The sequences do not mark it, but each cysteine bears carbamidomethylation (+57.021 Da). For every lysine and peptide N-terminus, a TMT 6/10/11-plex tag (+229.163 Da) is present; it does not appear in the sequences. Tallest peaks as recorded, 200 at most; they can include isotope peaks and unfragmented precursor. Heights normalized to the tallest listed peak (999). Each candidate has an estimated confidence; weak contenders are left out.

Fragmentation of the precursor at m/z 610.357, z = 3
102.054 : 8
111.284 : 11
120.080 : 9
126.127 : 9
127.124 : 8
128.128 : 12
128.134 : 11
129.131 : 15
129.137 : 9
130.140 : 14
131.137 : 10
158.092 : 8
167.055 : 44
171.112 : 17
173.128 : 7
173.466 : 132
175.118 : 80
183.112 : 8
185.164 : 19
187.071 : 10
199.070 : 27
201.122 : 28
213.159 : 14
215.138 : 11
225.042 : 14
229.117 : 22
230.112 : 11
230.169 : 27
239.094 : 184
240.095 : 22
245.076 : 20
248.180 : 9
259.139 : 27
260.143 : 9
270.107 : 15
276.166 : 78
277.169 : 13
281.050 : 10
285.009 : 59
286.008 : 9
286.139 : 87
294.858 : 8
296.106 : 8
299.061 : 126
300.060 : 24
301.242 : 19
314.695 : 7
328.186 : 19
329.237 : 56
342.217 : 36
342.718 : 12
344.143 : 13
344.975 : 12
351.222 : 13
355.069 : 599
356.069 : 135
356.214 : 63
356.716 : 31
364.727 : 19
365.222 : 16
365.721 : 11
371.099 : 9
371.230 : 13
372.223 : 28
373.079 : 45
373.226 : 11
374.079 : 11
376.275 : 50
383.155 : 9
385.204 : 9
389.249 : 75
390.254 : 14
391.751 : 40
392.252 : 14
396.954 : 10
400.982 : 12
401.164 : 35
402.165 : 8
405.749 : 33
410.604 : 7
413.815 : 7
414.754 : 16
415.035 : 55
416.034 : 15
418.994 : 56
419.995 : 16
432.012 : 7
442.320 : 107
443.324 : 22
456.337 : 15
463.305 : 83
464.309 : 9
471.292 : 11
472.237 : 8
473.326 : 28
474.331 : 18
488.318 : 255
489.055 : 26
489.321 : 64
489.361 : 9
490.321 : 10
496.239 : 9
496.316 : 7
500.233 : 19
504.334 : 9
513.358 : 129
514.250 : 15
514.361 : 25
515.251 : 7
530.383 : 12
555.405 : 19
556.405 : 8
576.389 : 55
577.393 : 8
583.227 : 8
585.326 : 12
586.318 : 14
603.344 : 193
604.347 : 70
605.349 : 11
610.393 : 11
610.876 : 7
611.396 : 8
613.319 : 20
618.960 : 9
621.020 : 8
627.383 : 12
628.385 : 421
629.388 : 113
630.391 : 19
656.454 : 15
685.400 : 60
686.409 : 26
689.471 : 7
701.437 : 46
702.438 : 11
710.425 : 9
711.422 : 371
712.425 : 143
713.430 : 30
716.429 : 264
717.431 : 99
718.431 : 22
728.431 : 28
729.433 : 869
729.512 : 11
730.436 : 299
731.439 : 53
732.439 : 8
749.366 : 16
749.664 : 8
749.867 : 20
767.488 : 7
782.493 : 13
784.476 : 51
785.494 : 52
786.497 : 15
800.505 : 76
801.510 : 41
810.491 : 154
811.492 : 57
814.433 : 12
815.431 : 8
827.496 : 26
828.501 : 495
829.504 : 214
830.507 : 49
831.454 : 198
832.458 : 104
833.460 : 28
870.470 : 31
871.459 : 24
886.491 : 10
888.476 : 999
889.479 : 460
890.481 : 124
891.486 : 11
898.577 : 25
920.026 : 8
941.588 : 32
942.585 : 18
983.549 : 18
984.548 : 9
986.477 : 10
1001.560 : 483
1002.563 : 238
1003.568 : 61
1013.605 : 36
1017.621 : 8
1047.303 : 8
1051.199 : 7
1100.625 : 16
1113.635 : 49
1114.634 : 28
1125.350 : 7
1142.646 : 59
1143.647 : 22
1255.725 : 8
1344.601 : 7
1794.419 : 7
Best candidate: VLADTVLGDLDVLTR (confident, 99%)
Modified residues: only the fixed ones; Monoisotopic mass: 1828.0509 Da; Share of listed intensity explained: 73%; Cleavages seen: 14 of 14; Source protein: Dynein heavy chain, cytoplasmic (CTHT_0038920, G0S3U5); Taxon: Chaetomium thermophilum; Precursor neutral mass: 1828.049 Da; Residues the ladder does not order: none
Fragment ions: 126.127 [reporter] | 127.124 [reporter] | 128.128 [reporter] | 128.134 [reporter] | 129.131 [reporter] | 129.137 [reporter] | 130.140 [reporter] | 131.137 [reporter] | 158.092 [y1-NH3] | 171.112 [internal LG] | 173.128 [internal TV-CO] | 175.118 [y1] | 183.112 [internal TV-H2O] | 185.164 [internal VL-CO] | 187.071 [internal AD] | 201.122 [internal TV] | 213.159 [internal VL] | 215.138 [internal LT] | 229.117 [internal DL] | 230.169 [cleaved tag] | 259.139 [y2-NH3] | 260.143 [y2-NH3 isotope] | 276.166 [y2] | 277.169 [y2 isotope] | 286.139 [internal LGD] | 301.242 [a1] | 328.186 [internal LDV] | 329.237 [b1] | 344.143 [internal DLD] | 371.230 [internal TVLG] | 372.223 [y3-NH3] | 373.226 [y3-NH3 isotope] | 389.249 [y3] | 390.254 [y3 isotope] | 401.164 [internal GDLD] | 402.165 [internal GDLD isotope] | 442.320 [b2] | 443.324 [b2 isotope] | 471.292 [y4-NH3] | 488.318 [y4] | 489.321 [y4 isotope] | 490.321 [y4 2nd isotope] | 513.358 [b3] | 514.361 [b3 isotope] | 586.318 [y5-NH3] | 603.344 [y5] | 604.347 [y5 isotope] | 605.349 [y5 2nd isotope] | 628.385 [b4] | 629.388 [b4 isotope] | 630.391 [b4 2nd isotope] | 701.437 [a5] | 702.438 [a5 isotope] | 711.422 [b5-H2O] | 712.425 [b5-H2O isotope] | 713.430 [b5-H2O 2nd isotope] | 716.429 [y6] | 717.431 [y6 isotope] | 718.431 [y6 2nd isotope] | 729.433 [b5] | 730.436 [b5 isotope] | 731.439 [b5 2nd isotope] | 732.439 [b5 3rd isotope] | 800.505 [a6] | 801.510 [a6 isotope] | 810.491 [b6-H2O] | 811.492 [b6-H2O isotope] | 814.433 [y7-NH3] | 815.431 [y7-NH3 isotope] | 828.501 [b6] | 829.504 [b6 isotope] | 830.507 [b6 2nd isotope] | 831.454 [y7] | 832.458 [y7 isotope] | 833.460 [y7 2nd isotope] | 870.470 [y8-H2O] | 888.476 [y8] | 889.479 [y8 isotope] | 890.481 [y8 2nd isotope] | 891.486 [y8 3rd isotope] | 941.588 [b7] | 942.585 [b7 isotope] | 983.549 [y9-H2O] | 984.548 [y9-H2O isotope] | 1001.560 [y9] | 1002.563 [y9 isotope] | 1003.568 [y9 2nd isotope] | 1100.625 [y10] | 1113.635 [b9] | 1114.634 [b9 isotope]

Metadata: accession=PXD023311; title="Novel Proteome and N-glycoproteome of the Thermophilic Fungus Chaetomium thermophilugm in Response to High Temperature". The sample was sourced from Thermochaetoides thermophila. Recorded for this sample: strain: CGMCC 3.17990; material: mycelium; medium: CCM medium; time: 3 days growth; temperature: 30, 50 and 55 °C mixed in one TMT set; fraction: 5. The protein sample was treated with trypsin for digestion. Instrument: Q Exactive Plus, HCD.